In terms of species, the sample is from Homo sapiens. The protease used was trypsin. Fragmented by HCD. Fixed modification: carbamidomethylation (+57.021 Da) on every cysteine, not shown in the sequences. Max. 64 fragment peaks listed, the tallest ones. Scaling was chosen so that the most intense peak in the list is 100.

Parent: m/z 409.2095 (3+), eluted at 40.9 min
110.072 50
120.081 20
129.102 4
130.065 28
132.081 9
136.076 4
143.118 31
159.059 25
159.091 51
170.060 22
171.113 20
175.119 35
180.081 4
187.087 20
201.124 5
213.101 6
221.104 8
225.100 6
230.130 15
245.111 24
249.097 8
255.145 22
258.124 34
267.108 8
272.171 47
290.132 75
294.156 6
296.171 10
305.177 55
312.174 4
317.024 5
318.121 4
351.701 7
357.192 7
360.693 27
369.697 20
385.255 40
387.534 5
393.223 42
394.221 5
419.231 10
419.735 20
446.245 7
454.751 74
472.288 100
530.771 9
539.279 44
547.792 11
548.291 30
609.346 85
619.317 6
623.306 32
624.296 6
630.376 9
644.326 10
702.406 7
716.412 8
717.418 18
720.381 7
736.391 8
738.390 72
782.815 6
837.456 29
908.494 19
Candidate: MWAVEHSLPR
Confidence in the match: very strong, 99%
Modifications: none | Elemental formula: C55H84N16O14S | Explained intensity: 70% | Bonds covered: 9 of 9 | Protein match: Leucine-rich repeat-containing protein 27 (LRRC27, Q9C0I9) | Species: Homo sapiens
Fragment ions: 110.072 (imm H); 143.118 (internal AV-28); 159.091 (imm W); 171.113 (internal AV); 175.119 (y1); 201.124 (internal SL); 225.100 (internal HS); 230.130 (internal WA-28); 249.097 (internal EH-18); 255.145 (y2-17); 258.124 (internal WA); 267.108 (internal EH); 272.171 (y2); 290.132 (a2); 296.171 (y5-18^2); 305.177 (y5^2); 357.192 (internal WAV); 360.693 (y6-18^2); 369.697 (y6^2); 385.255 (y3); 419.231 (y7^2); 454.751 (y8^2); 472.288 (y4); 539.279 (y9-17^2); 547.792 (y9^2); 609.346 (y5); 720.381 (y6-18); 738.390 (y6); 837.456 (y7); 908.494 (y8)